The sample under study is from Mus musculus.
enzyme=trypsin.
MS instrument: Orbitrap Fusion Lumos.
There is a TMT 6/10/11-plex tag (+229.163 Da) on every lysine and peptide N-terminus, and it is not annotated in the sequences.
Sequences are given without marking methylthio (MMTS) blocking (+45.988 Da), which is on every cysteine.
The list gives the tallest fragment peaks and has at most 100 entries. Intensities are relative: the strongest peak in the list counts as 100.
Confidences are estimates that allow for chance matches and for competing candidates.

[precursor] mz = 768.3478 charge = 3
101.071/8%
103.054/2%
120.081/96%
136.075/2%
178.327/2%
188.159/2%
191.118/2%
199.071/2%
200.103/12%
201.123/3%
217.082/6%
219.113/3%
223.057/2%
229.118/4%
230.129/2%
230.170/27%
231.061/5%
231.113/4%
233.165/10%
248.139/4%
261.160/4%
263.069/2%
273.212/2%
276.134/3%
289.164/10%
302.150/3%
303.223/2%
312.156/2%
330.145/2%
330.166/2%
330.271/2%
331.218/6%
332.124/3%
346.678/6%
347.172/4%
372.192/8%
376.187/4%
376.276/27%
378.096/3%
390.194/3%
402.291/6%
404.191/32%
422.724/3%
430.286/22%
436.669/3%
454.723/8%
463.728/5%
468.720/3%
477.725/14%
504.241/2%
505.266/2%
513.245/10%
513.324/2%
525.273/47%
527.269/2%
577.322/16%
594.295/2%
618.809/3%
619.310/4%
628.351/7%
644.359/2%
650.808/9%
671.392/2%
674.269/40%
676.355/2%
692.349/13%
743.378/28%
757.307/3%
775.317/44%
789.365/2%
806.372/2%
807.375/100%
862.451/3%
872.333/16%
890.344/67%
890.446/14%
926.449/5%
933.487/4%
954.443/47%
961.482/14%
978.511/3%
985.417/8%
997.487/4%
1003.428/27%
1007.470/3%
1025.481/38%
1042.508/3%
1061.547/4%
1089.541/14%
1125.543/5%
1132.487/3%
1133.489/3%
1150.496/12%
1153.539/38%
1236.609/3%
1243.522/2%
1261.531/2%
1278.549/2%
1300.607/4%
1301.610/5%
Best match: TVM[Oxidation]DDFAQFLDTCCK (confidence 99%)
Modified residues: oxidation on M3
Formula: C92[13C]8H157N19[15N]2O30S5
Calculated monoisotopic mass: 2302.0218 Da
Matched intensity: 83%
Bonds covered: 14 of 14
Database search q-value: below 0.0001
Organism: Mus musculus
Marked peaks: 376.276 y1 +K, 525.273 y2 +C, 674.269 y3 +C, 775.317 y4 +T, 890.344 y5 +D, 1003.428 y6 +L, 1150.496 y7 +F, 1278.549 y8 +Q, 331.218 b1 +T, 430.286 b2 +V, 577.322 b3 +M[Oxidation], 692.349 b4 +D, 807.375 b5 +D, 954.443 b6 +F, 1025.481 b7 +A, 1153.539 b8 +Q, 1300.607 b9 +F, 757.307 y4-H2O, 872.333 y5-H2O, 436.669 y5-H2O++, 985.417 y6-H2O, 1132.487 y7-H2O, 1261.531 y8-NH3, 513.324 b3-CH4SO, 628.351 b4-CH4SO, 743.378 b5-CH4SO, 789.365 b5-H2O, 890.446 b6-CH4SO, 961.482 b7-CH4SO, 1007.470 b7-H2O, 1089.541 b8-CH4SO, 1236.609 b9-CH4SO, 303.223 a1, 402.291 a2, 926.449 a6, 997.487 a7, 1125.543 a8, 191.118 internal-FA-CO, 199.071 internal-DT-H2O, 200.103 internal-AQ, 201.123 internal-LD-CO, 217.082 internal-DT, 219.113 internal-FA, 229.118 internal-LD, 231.061 internal-DD, 233.165 internal-FL-CO, 248.139 internal-QF-CO, 261.160 internal-FL, 263.069 internal-M[Oxidation]D, 276.134 internal-QF, 312.156 internal-LDT-H2O, 330.166 internal-LDT, 347.172 internal-FAQ, 376.187 internal-FLD, 378.096 internal-M[Oxidation]DD, 101.071 imm Q, 120.081 imm F, 230.170 intact tag, 1133.489 y7-H2O M+1, 1301.610 b9 M+1